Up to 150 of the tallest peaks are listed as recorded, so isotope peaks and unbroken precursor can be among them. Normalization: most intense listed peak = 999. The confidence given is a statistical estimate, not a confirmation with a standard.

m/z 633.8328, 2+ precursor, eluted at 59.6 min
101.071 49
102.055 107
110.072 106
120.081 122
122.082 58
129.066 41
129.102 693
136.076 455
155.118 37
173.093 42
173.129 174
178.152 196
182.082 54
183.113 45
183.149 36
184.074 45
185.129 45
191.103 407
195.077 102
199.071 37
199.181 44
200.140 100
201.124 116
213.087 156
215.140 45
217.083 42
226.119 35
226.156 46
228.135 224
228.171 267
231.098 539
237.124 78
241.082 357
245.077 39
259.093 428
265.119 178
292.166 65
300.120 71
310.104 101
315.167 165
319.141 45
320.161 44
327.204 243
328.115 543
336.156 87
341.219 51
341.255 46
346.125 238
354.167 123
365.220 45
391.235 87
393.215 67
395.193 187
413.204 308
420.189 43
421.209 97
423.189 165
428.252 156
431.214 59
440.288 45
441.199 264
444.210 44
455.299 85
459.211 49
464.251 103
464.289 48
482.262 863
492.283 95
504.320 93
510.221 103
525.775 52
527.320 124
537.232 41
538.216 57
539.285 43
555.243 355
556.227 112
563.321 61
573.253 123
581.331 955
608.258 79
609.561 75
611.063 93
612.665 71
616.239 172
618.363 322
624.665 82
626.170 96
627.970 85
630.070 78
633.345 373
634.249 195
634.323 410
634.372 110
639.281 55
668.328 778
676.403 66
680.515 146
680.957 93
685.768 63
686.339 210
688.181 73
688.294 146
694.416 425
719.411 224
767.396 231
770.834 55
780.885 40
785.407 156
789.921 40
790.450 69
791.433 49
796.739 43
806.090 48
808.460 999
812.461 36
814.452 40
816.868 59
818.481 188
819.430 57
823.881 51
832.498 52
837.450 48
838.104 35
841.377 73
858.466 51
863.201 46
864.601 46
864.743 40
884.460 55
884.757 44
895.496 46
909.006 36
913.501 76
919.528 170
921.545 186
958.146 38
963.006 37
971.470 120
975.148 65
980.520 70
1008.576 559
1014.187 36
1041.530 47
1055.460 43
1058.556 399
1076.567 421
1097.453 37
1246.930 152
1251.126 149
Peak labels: {"102.055": "a1", "136.076": "immonium Y", "173.093": "y2-18", "173.129": "internal SL-28", "183.113": "internal SL-18", "191.103": "y2", "199.071": "internal ES-18", "200.140": "internal LN-28", "201.124": "internal SL", "217.083": "internal ES", "228.135": "internal LN", "228.171": "internal VK", "231.098": "a2", "237.124": "internal YT-28", "241.082": "b2-18", "259.093": "b2", "265.119": "internal YT", "292.166": "internal KY", "315.167": "internal SLN", "327.204": "internal NIV", "328.115": "b3-18", "336.156": "y3-18", "341.219": "internal LNI", "341.255": "internal IVK", "346.125": "b3", "354.167": "y3", "391.235": "internal VKY", "393.215": "internal KYT", "428.252": "internal SLNI", "431.214": "a4", "440.288": "internal LNIV", "441.199": "b4-18", "444.210": "internal ESLN", "455.299": "internal NIVK", "459.211": "b4", "464.251": "y4-18", "482.262": "y4", "492.283": "internal VKYT", "504.320": "internal IVKY", "555.243": "b5-18", "556.227": "b5-17", "563.321": "y5-18", "573.253": "b5", "581.331": "y5", "668.328": "b6-18", "676.403": "y6-18", "686.339": "b6", "694.416": "y6", "767.396": "b7-18", "785.407": "b7", "790.450": "y7-18", "791.433": "y7-17", "808.460": "y7", "895.496": "b8-18", "913.501": "b8", "921.545": "y8", "1008.576": "y9", "1058.556": "b9-18", "1076.567": "b9"}
First choice: EESLNIVKYTA
Reliability: 0.99
Molecular formula: C56H91N13O20 | Monoisotopic mass: 1265.6503 Da | Precursor mass error: +0.6 ppm | Precursor neutral mass: 1265.651 Da

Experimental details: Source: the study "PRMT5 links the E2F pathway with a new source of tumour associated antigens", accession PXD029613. The sample was prepared from Homo sapiens. Sample conditions: strain: HCT116; material: colon cancer cells. These are peptides measured without any protease digest. Instrument of acquisition: Orbitrap Fusion Lumos.